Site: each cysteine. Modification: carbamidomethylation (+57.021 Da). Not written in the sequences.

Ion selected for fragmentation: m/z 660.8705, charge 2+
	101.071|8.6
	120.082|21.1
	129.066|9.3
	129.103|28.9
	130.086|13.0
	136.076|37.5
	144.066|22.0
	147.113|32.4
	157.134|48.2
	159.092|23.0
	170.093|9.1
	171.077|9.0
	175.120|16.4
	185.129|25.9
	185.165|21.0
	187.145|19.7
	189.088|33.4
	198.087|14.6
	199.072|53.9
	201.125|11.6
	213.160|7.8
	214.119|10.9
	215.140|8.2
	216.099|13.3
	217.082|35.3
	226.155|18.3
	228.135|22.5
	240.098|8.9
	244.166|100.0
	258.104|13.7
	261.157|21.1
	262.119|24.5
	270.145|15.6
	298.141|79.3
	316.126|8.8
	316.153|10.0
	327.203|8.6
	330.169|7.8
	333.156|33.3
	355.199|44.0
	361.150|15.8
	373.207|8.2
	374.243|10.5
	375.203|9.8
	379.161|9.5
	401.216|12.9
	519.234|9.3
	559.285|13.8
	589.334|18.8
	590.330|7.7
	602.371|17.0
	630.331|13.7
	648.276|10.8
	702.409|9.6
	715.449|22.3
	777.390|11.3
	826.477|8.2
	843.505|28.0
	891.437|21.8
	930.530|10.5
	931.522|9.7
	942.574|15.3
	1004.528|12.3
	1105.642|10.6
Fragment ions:
ion	m/z
y1	175.120
y5	602.371
y6	715.449
y7	843.505
y8	942.574
y9	1105.642
b2	216.099
b3	379.161
y7-NH3	826.477
b2-H2O	198.087
b2-NH3	199.072
b3-H2O	361.150
a1	101.071
imm. Y	136.076
Match: QSYVQLLNSIR (confidence 99%)
Elemental formula: C58H97N17O18
Explained intensity: 21%
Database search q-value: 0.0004
Order not fixed by the main ion series: Q1-S2, L7-I10

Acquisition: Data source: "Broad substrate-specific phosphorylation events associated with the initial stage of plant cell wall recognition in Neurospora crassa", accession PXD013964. Derived from Neurospora crassa. Recorded for this sample: strain: FGSC 2489; genotype: wild type; medium: Vogel's salts, pre-grown on 2% sucrose; treatment: cellobiose; dose: 0.5%; time: 2 minute. Protein digestion was performed with trypsin. Analysis was carried out on Q Exactive.